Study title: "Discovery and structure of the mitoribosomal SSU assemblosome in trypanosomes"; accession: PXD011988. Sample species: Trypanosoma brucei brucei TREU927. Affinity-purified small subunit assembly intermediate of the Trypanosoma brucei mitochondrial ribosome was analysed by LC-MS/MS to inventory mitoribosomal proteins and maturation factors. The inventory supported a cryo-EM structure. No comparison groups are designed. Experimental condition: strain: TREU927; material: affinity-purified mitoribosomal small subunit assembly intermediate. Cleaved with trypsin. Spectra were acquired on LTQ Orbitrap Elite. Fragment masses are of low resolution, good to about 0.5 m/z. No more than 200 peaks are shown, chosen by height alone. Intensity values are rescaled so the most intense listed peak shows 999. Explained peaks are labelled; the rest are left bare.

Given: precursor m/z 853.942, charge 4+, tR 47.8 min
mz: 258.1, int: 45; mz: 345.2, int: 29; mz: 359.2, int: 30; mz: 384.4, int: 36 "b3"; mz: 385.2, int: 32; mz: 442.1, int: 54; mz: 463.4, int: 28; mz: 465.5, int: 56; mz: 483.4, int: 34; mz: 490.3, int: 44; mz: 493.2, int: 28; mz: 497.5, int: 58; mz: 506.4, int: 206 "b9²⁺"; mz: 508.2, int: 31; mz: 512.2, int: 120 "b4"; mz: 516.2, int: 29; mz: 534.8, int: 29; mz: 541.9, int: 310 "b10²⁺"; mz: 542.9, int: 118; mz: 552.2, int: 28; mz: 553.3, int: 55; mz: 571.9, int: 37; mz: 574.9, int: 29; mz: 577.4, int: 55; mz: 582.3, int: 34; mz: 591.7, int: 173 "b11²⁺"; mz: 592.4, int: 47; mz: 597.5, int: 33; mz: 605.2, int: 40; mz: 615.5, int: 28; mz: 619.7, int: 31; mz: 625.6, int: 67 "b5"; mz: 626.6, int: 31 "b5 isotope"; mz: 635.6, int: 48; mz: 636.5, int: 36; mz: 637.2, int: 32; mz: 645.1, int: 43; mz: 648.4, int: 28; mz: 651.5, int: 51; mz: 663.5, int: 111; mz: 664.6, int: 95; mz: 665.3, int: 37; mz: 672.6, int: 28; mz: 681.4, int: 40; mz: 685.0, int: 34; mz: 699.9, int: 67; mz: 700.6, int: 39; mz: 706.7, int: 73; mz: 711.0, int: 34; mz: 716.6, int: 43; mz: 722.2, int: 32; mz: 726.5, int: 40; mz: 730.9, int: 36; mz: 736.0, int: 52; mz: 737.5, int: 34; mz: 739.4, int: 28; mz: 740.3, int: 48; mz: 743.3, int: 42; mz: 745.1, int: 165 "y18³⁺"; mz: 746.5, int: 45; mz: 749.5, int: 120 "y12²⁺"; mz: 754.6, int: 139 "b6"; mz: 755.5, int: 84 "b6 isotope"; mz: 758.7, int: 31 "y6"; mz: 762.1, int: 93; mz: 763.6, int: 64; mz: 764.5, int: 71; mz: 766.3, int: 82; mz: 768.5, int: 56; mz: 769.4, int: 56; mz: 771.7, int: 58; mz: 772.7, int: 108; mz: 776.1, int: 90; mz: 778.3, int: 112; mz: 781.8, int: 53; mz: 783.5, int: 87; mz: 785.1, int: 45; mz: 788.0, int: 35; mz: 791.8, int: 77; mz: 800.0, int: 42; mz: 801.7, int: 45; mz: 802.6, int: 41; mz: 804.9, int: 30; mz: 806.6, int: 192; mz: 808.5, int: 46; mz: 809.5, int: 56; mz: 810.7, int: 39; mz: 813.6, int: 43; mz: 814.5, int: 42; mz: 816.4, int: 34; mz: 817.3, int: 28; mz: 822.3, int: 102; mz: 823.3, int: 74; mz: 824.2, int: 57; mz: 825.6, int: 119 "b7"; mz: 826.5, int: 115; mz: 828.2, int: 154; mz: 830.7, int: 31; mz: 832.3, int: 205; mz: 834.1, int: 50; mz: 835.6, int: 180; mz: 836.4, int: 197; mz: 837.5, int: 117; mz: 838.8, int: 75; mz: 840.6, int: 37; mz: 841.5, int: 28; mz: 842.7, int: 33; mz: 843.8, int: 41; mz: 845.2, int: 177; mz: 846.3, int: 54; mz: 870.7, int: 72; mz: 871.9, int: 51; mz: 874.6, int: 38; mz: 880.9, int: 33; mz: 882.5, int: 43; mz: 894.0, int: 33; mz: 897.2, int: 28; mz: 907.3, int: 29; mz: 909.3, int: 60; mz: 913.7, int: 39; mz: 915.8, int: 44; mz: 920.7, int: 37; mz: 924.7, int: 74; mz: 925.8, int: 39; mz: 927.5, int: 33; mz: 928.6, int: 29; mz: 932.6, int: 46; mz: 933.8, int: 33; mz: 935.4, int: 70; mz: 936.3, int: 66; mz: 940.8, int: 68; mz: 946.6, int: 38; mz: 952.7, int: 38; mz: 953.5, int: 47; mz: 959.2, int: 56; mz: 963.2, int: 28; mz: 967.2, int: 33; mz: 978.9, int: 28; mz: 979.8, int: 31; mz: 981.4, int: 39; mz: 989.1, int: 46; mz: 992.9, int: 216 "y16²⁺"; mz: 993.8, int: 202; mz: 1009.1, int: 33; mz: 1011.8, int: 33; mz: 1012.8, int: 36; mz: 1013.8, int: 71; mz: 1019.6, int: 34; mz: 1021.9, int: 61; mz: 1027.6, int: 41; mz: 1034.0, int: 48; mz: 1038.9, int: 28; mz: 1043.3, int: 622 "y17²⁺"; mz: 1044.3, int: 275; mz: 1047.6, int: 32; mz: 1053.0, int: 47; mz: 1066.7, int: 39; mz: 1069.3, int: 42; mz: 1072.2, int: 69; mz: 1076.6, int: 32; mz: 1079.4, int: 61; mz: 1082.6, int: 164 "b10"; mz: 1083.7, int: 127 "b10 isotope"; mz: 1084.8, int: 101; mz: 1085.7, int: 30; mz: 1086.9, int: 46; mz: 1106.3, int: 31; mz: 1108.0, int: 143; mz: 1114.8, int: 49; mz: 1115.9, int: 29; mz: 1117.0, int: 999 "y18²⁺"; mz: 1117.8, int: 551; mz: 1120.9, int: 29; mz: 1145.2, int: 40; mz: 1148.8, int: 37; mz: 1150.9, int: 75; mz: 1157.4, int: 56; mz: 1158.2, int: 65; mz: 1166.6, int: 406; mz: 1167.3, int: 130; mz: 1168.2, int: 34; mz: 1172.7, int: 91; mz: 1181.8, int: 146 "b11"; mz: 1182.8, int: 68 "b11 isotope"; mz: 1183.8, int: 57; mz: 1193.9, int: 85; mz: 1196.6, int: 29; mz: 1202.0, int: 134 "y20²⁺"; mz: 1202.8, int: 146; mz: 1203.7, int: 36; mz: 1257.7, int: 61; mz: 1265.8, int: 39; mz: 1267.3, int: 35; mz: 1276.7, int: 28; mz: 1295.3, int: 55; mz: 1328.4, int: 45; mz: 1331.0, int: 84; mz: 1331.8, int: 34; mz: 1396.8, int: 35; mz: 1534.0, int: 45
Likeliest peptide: RVQQLEAGEAVFTDEELVERPEELC(+57.02)LKPK 0.99
PTMs: carbamidomethylation on C25
Molecular formula: C148H242N40O50S
Calculated monoisotopic mass: 3411.7344 Da
Matched intensity: 27%
Backbone bonds with an ion: 12 of 28
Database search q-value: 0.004
Order not shown by the fragments: R1-Q3, G8-E9, D14-L17, V18-E23, L24-K29